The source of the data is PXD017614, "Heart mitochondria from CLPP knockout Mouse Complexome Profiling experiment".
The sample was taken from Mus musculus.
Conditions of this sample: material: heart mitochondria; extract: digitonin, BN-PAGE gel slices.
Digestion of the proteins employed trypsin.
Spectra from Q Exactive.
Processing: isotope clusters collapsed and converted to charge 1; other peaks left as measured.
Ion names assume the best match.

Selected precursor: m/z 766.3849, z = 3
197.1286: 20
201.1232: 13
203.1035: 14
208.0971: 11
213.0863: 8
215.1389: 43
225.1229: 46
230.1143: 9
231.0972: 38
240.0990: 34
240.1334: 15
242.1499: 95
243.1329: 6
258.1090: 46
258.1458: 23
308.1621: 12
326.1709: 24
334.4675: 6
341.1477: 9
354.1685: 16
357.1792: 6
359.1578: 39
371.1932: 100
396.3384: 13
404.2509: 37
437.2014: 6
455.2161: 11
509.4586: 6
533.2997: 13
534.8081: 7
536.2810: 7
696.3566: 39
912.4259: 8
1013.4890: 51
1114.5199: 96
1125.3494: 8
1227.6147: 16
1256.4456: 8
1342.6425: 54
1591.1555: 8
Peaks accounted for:
- IT-H2O internal, 197.1286
- TT internal, 203.1035
- TE-H2O internal, 213.0863
- IT internal, 215.1389
- b2-NH3, 225.1229
- QE-CO internal, 230.1143
- TE internal, 231.0972
- QE-H2O internal, 240.0990
- b2, 242.1499
- EI internal, 243.1329
- QE internal, 258.1090
- y2-H2O, 258.1458
- TEQ-H2O internal, 341.1477
- b3-NH3, 354.1685
- QLD internal, 357.1792
- TEQ internal, 359.1578
- b3, 371.1932
- y3, 404.2509
- y4, 533.2997
- y5, 696.3566
- y7, 912.4259
- y8, 1013.4890
- y9, 1114.5199
- y10, 1227.6147
- y11, 1342.6425
Ranked matches:
- IQEITEQLDITTSEYEKEK (confidence 99%)
Modified residues: none
Molecular formula: C99H161N23O39
Mass error: +0.3 ppm
Matched intensity: 85%
Cleavages seen: 10 of 18
Protein: 60 kDa heat shock protein, mitochondrial (Hspd1, P63038)
Residues: 371-389
Species: Mus musculus
Measured neutral mass: 2296.133 Da
Residues the ladder does not order: I1-Q2, I4-L8, S13-E14, K17-K19